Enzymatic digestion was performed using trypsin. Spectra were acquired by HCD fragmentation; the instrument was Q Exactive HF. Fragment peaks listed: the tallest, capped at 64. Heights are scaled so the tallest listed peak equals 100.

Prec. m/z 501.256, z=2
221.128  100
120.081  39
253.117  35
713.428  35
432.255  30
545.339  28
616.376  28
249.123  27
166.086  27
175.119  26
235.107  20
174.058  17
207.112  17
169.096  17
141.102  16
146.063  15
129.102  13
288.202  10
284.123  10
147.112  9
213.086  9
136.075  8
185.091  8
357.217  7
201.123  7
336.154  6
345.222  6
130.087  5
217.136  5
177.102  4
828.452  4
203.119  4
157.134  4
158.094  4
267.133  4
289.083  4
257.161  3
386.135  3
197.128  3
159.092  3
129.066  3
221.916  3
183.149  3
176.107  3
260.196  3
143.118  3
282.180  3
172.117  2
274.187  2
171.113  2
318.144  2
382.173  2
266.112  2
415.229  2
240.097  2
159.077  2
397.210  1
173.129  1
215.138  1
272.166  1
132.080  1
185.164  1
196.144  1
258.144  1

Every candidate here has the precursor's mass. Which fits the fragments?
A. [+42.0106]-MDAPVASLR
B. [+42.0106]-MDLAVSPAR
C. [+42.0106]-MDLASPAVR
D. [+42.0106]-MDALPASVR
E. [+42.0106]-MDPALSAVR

It is E, [+42.0106]-MDPALSAVR. Matched b and y ions by option: 8 for A, 6 for B, 8 for C, 8 for D and 12 for E.

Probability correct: 99%
Explained peaks:
175.119: y1+ +R
274.187: y2+ +V
345.222: y3+ +A
432.255: y4+ +S
545.339: y5+ +L
616.376: y6+ +A
713.428: y7+ +P
357.217: y7++
828.452: y8+ +D
174.058: b1+ +[+42.0106]-M
289.083: b2+ +D
386.135: b3+ +P
158.094: y1-NH3+
257.161: y2-NH3+
415.229: y4-NH3+
146.063: a1+
258.144: int SAV
282.180: int PAL
284.123: int DPA